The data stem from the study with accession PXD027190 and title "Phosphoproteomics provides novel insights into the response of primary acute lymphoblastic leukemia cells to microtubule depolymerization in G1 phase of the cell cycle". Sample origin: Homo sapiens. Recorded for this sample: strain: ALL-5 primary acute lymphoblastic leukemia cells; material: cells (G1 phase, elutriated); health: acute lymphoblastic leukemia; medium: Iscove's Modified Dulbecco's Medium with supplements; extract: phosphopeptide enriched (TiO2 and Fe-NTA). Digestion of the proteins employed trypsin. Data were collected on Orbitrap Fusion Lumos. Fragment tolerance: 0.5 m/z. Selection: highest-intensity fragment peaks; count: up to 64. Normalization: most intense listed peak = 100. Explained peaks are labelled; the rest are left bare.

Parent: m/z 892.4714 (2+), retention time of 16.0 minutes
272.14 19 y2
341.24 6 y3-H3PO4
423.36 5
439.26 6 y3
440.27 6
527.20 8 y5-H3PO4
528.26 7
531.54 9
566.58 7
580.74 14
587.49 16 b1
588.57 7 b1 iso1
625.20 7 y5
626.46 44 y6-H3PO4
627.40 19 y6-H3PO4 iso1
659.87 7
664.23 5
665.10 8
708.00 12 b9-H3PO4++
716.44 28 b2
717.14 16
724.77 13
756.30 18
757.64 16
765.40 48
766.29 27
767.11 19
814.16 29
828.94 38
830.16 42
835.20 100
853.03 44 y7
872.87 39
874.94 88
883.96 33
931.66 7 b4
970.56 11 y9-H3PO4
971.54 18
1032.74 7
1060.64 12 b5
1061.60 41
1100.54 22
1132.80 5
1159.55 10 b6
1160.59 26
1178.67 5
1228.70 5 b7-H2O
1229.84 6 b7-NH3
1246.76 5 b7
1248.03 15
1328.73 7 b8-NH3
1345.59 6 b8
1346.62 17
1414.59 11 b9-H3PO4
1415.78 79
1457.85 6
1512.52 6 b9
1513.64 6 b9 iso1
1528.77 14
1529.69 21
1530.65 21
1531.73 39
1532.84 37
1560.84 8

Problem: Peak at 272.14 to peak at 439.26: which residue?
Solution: Here the gap is 167.12, a match for serine (S) with phosphorylation with its residue mass of 167.00.

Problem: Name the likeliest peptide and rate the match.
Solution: (+229.16)-K(+229.16)EQSEVSVS(+79.97)PR
Confidence: near certain, 99%

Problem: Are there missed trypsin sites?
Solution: Number missed: 1, directly after K1.

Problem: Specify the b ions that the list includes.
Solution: b1, b2, b4, b5, b6, b7, b8 and b9.

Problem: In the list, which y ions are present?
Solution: y2, y3, y5 and y7.

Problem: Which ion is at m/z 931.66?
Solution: Peak at m/z 931.66, assigned b4: the first 4 residues (KEQS), charge 1+.